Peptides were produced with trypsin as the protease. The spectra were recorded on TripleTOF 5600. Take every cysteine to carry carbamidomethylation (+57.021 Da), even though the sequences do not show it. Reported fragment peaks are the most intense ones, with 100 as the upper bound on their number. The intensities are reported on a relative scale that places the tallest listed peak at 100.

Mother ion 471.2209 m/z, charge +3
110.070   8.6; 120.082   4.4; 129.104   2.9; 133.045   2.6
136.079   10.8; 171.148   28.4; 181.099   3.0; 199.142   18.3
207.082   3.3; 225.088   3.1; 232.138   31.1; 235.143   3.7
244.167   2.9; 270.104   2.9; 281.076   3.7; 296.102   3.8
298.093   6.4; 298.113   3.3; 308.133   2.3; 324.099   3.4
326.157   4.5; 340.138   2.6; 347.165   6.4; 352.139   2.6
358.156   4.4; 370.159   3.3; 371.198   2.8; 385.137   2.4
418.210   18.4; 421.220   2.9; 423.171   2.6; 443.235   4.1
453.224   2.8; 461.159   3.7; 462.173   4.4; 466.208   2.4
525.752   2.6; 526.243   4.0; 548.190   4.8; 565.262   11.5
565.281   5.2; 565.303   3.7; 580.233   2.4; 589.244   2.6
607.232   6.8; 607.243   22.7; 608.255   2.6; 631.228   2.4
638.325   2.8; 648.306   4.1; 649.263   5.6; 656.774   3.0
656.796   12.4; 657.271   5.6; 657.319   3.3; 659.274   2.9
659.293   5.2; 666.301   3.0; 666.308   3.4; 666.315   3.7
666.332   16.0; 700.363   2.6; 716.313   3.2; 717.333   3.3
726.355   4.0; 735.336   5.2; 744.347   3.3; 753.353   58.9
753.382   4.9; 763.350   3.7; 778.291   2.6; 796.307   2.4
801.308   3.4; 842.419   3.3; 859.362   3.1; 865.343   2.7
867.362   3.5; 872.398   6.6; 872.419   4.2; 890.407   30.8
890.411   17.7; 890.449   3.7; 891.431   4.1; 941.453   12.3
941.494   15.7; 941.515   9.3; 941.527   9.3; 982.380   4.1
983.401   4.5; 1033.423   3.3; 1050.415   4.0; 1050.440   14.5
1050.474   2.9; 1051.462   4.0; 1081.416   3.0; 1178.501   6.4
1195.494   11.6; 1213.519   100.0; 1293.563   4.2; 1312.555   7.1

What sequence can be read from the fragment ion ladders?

The neutral mass is 1410.641 Da for the 3+ precursor at m/z 471.2209.

Here is the y series, read from the C-terminus and starting from water plus a proton (19.018):
y2 232.138: +213.120 = possibly G + R, or N + V
y3 347.165: +115.027 = D
y4 418.210: +71.045 = A
y5 565.281: +147.071 = F
y6 666.315: +101.034 = T
y7 753.353: +87.038 = S
y8 890.411: +137.058 = H
y9 1050.440: +160.029 = C(+57.02)
y10 1213.519: +163.079 = Y
Taking the last y ion from MH+ leaves 198.13 = a mass that would fit V + V

The b-ion series, read from the N-terminus, with a start of 1.007 (one proton):
b2 199.142: +198.135 = a mass that would fit V + V
b 659.293: +460.151 = a gap, not read here

The steps fix <198.135>YCHSTFAD<213.120>, where a mass stands for residues that they leave open.

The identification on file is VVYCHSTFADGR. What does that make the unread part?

VV accounts for the 198.135 gap (calc. 198.137).
GR accounts for the 213.120 gap (calc. 213.123).
Total: 1410.635 Da calculated, 1410.641 Da from the precursor.

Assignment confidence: 0.99
Labelled peaks:
1213.519 y10
753.353 y7
232.138 y2
171.148 a2
418.210 y4
199.142 b2
890.411 y8
1050.440 y9
656.796 y11++
1195.494 y10-H2O
136.079 immonium Y
110.070 immonium H
1312.555 y11
872.398 y8-H2O
347.165 y3
565.281 y5
735.336 y7-H2O
659.293 b5
548.190 YCHS internal
120.082 immonium F
648.306 y6-H2O
666.315 y6
461.159 YCH internal
324.099 YC internal
1033.423 y9-NH3
423.171 VYC internal